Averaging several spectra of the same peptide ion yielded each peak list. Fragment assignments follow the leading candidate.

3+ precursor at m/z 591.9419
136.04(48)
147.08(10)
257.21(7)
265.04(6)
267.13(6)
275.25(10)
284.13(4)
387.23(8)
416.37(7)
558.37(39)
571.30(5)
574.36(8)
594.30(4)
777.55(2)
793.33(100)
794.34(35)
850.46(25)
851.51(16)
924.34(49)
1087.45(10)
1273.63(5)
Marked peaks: 147.08 = y1; 275.25 = y2; 558.37 = y5; 850.46 = y7; 793.33 = b7; 924.34 = b8; 1087.45 = b9; 1273.63 = b11; 257.21 = y2-H2O; 136.04 = imm(Y); 794.34 = b7 iso1; 851.51 = y7 iso1
Proposed peptide: SRDDFGDMYEGLLQK
Certainty: 99%
Other contenders: none close
Formula: C76H116N20O27S; Share of listed intensity explained: 88%; Cleavages seen: 7 of 14; Protein match: Type I restriction enzyme EcoKI methylase subunit (hsdM, P08957); Protein's organism: Escherichia coli

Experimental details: The origin of the sample is Escherichia coli. The technique used to fragment the peptides was HCD. Fragment m/z values are accurate only to about 0.5.